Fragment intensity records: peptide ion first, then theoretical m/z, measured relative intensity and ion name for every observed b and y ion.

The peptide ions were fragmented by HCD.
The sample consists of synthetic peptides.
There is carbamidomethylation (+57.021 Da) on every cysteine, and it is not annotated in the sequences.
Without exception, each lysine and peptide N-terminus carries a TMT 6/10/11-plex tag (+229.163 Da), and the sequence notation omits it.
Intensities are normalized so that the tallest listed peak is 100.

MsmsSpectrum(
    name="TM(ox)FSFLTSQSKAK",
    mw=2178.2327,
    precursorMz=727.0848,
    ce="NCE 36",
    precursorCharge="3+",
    peakList=[(331.218, 80, "b1"), (376.276, 100, "y1"), (402.789, 30, "y3^2"), (446.305, 50, "y4^2"), (447.313, 80, "y2"), (478.253, 20, "b2"), (510.334, 40, "y5^2"), (553.850, 80, "y6^2"), (604.374, 60, "y7^2"), (625.322, 10, "b3"), (660.916, 40, "y8^2"), (734.450, 70, "y9^2"), (777.966, 60, "y10^2"), (804.571, 30, "y3"), (851.501, 60, "y11^2"), (859.422, 40, "b5"), (866.971, 10, "b11^2"), (891.603, 60, "y4"), (902.489, 20, "b12^2"), (925.018, 10, "y12^2"), (1019.661, 30, "y5"), (1106.693, 60, "y6"), (1207.741, 60, "y7"), (1320.825, 20, "y8"), (1803.972, 20, "b12")]
)

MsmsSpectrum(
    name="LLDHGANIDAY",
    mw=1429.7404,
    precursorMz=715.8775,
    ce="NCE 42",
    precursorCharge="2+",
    peakList=[(182.081, 5, "y1"), (253.118, 1, "y2"), (343.254, 11, "b1"), (383.226, 66, "b5^2"), (418.745, 19, "b6^2"), (456.338, 10, "b2"), (475.766, 20, "b7^2"), (532.309, 2, "b8^2"), (571.365, 100, "b3"), (589.822, 2, "b9^2"), (708.424, 9, "b4"), (765.446, 6, "b5"), (836.483, 3, "b6"), (950.526, 3, "b7")]
)

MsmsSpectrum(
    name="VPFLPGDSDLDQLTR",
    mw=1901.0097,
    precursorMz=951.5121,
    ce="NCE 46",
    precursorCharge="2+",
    peakList=[(175.119, 54, "y1"), (276.167, 15, "y2"), (329.239, 100, "b1"), (389.251, 10, "y3"), (426.291, 14, "b2"), (517.309, 85, "y4"), (573.360, 25, "b3"), (632.336, 6, "y5"), (686.444, 10, "b4"), (745.420, 34, "y6"), (860.447, 3, "y7"), (947.479, 17, "y8"), (1062.506, 2, "y9"), (1119.528, 4, "y10"), (1157.604, 2, "b9"), (1216.580, 7, "y11"), (1573.786, 1, "y14")]
)

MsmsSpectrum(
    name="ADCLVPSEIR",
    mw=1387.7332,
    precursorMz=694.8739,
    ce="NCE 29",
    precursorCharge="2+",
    peakList=[(175.119, 33, "y1"), (288.203, 98, "y2"), (301.207, 16, "b1"), (416.234, 51, "b2"), (576.265, 10, "b3"), (601.330, 31, "y5"), (689.349, 29, "b4"), (700.399, 12, "y6"), (788.417, 100, "b5"), (813.483, 4, "y7"), (973.514, 59, "y8"), (1088.541, 20, "y9"), (1101.545, 69, "b8"), (1214.629, 24, "b9")]
)

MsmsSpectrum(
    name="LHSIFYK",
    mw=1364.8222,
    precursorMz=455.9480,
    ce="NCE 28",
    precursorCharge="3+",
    peakList=[(240.660, 34, "b2^2"), (270.173, 21, "y2^2"), (284.176, 63, "b3^2"), (340.718, 19, "b4^2"), (343.254, 13, "b1"), (343.707, 3, "y3^2"), (376.276, 55, "y1"), (400.249, 6, "y4^2"), (414.252, 7, "b5^2"), (480.313, 27, "b2"), (539.339, 93, "y2"), (567.345, 52, "b3"), (680.429, 17, "b4"), (686.407, 100, "y3"), (799.492, 8, "y4"), (827.498, 4, "b5"), (886.524, 3, "y5")]
)

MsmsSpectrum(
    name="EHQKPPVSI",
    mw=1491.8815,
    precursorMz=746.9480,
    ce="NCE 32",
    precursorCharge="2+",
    peakList=[(359.213, 34, "b1"), (415.255, 4, "y4"), (491.298, 67, "b4^2"), (496.272, 21, "b2"), (512.308, 93, "y5"), (539.824, 27, "b5^2"), (567.845, 8, "y8^2"), (588.351, 6, "b6^2"), (624.330, 17, "b3"), (637.885, 100, "b7^2"), (681.401, 34, "b8^2"), (869.566, 17, "y6"), (981.588, 48, "b4"), (997.624, 10, "y7"), (1134.683, 15, "y8")]
)